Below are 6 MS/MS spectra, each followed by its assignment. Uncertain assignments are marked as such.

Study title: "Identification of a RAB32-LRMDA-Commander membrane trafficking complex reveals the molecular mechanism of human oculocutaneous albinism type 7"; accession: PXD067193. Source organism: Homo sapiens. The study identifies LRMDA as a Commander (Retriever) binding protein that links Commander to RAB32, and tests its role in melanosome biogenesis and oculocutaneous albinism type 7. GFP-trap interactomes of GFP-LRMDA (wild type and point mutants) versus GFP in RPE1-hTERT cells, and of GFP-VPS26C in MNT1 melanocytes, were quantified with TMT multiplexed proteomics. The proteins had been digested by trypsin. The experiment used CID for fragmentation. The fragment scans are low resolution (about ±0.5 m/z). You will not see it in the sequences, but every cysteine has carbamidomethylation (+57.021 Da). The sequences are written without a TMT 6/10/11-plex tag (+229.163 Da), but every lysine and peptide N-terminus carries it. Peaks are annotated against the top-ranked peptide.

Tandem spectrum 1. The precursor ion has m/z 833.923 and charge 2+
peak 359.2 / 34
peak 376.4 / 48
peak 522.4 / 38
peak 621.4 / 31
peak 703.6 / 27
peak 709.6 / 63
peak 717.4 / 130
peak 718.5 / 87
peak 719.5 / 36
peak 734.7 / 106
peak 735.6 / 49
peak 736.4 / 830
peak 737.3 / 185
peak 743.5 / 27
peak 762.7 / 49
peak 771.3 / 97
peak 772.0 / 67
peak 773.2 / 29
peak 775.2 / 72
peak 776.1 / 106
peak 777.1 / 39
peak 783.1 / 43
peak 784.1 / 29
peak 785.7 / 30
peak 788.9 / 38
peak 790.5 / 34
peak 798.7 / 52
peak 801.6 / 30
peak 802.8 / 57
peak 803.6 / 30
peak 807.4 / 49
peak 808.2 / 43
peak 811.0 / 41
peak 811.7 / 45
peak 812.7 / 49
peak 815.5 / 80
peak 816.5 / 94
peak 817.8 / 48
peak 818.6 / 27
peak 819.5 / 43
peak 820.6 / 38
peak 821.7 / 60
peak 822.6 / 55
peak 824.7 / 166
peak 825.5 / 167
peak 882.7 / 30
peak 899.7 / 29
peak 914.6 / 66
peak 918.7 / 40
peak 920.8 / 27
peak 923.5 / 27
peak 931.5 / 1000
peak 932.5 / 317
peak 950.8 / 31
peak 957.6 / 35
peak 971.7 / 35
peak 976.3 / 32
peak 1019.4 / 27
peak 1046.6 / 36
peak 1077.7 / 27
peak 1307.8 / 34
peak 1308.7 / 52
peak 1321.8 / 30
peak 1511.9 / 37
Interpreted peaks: 931.5 = y(8), 1046.6 = y(9) +D, 1308.7 = y(11) +YV, 359.2 = b(1) +E, 522.4 = b(2) +Y, 621.4 = b(3) +V, 736.4 = b(4) +D, 1321.8 = b(9), 914.6 = y(8)-NH3, 815.5 = b(5)-H2O, 816.5 = y(7)-H2O or b(5)-NH3, 824.7 = precursor-H2O 2+, 737.3 = b(4) 13C, 932.5 = y(8) 13C
Candidates:
- EYVDPNNIFGNR	tentative

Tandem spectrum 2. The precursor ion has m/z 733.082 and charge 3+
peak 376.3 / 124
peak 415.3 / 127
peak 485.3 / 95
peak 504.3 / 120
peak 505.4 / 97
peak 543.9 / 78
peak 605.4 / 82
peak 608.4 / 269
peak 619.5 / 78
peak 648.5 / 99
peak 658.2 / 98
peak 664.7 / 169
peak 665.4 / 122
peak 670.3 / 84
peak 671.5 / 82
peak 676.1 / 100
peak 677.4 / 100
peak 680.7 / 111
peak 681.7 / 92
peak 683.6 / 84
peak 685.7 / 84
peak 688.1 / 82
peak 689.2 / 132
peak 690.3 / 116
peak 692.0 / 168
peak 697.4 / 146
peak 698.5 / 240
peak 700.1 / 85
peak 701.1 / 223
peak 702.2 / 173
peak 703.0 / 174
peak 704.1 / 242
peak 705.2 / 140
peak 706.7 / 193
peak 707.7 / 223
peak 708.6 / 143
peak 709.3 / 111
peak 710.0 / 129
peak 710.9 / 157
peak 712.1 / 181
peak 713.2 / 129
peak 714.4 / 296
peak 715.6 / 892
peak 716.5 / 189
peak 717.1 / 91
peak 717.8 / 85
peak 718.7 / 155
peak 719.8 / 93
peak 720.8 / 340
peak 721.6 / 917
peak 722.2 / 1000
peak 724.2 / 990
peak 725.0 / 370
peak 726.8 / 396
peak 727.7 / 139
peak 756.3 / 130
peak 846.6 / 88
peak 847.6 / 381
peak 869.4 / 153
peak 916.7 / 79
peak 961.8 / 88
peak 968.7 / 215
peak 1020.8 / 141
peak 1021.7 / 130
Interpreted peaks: 504.3 = y(4), 619.5 = y(5) +D, 756.3 = y(6) +H, 869.4 = y(7) +L, 677.4 = y(11) 2+, 715.6 = b(2) +KQ, 543.9 = b(5) 2+ +ELE, 608.4 = b(6) 2+ +E, 721.6 = b(8) 2+ +IL, 847.6 = b(10) 2+ +HD, 968.7 = b(12) 2+ +LE, 698.5 = b(2)-NH3, 716.5 = b(2) 13C
Candidates:
- KQELEEILHDLESR	tentative

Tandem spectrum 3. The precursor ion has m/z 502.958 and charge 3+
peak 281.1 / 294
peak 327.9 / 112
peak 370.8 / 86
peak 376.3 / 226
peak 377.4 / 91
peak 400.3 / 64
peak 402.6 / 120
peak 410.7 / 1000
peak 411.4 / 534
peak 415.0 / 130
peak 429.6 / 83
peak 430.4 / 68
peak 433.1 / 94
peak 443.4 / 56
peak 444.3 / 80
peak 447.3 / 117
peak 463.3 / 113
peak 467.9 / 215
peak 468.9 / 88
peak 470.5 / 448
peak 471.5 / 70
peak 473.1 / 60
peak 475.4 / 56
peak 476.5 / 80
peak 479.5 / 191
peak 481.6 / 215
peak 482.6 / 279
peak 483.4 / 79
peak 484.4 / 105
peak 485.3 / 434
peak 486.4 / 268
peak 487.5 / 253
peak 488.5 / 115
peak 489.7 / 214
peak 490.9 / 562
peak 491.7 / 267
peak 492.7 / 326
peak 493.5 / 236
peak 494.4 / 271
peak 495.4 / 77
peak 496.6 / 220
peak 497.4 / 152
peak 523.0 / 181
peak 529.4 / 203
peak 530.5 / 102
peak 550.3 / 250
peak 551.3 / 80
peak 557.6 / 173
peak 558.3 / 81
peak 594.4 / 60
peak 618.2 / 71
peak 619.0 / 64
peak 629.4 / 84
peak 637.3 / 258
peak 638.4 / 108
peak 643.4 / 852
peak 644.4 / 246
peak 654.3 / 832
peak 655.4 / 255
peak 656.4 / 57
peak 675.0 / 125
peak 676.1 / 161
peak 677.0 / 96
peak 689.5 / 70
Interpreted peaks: 654.3 = y(5), 327.9 = y(5) 2+, 433.1 = y(7) 2+ +PL, 400.3 = b(2) +GL, 529.4 = b(3) +E, 643.4 = b(4) +N, 370.8 = b(5) 2+ +P, 644.4 = b(4) 13C, 655.4 = y(5) 13C
Candidates:
- GLENPLPERPR	tentative

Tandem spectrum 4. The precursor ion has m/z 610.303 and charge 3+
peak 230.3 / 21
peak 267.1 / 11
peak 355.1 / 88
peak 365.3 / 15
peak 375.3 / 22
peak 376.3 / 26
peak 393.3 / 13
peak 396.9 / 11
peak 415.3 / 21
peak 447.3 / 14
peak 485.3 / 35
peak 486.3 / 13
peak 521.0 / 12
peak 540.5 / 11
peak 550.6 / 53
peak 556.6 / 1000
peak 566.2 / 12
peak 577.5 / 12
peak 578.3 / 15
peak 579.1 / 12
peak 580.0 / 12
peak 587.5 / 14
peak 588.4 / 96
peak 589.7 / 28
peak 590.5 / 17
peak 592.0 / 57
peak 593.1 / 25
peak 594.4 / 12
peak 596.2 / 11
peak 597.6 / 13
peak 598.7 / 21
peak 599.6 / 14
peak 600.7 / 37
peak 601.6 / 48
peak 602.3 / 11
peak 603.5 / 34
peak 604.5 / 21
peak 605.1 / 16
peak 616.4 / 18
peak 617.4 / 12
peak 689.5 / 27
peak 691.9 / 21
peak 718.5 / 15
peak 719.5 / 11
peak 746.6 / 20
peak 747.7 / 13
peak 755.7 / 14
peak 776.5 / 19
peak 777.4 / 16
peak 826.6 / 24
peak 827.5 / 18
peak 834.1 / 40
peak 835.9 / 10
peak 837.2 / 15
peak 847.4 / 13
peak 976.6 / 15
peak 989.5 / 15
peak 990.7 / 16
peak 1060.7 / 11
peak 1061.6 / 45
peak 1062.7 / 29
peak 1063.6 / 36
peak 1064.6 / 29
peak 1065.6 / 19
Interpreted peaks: -
Candidates: no peptide assigned

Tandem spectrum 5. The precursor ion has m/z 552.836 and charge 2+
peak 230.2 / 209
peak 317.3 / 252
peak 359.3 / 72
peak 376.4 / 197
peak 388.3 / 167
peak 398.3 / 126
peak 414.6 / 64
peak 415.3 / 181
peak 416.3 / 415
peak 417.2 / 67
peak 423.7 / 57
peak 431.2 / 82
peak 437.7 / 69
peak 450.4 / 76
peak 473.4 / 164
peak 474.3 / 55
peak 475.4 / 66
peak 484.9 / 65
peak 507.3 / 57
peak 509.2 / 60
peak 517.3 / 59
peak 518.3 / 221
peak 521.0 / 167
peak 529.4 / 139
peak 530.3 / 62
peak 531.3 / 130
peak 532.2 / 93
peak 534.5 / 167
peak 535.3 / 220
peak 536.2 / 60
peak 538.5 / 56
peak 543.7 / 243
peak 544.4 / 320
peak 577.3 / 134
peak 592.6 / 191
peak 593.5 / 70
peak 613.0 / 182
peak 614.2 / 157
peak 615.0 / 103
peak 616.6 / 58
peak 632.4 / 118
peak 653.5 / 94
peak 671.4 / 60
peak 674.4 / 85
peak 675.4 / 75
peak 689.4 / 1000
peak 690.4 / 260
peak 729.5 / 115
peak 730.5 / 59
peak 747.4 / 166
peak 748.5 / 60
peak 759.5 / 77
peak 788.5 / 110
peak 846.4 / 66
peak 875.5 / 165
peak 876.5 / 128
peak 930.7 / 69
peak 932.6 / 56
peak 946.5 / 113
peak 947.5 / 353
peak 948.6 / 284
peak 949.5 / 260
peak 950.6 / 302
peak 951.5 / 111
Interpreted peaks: -
Candidates: no reliable match

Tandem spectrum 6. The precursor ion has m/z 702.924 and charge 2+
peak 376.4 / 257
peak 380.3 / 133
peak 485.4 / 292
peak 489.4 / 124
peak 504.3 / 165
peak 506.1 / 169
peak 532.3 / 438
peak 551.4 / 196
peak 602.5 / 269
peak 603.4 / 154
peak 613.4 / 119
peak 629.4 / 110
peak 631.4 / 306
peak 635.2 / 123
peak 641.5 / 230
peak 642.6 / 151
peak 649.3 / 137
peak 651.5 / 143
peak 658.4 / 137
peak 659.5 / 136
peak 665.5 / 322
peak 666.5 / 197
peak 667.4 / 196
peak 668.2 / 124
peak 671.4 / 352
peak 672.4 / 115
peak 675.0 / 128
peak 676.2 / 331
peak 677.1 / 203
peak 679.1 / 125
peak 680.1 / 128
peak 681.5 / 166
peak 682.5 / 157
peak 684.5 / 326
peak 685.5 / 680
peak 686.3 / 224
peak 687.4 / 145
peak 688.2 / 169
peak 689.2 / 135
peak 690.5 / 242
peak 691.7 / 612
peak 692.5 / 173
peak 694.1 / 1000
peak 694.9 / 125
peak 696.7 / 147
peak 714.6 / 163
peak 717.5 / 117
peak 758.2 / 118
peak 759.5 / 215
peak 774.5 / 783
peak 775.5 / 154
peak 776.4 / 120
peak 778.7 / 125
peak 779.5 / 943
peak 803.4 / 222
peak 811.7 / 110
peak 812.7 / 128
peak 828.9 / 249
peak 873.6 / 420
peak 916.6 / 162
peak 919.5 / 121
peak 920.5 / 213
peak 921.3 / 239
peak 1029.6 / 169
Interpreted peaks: -
Candidates: no peptide assigned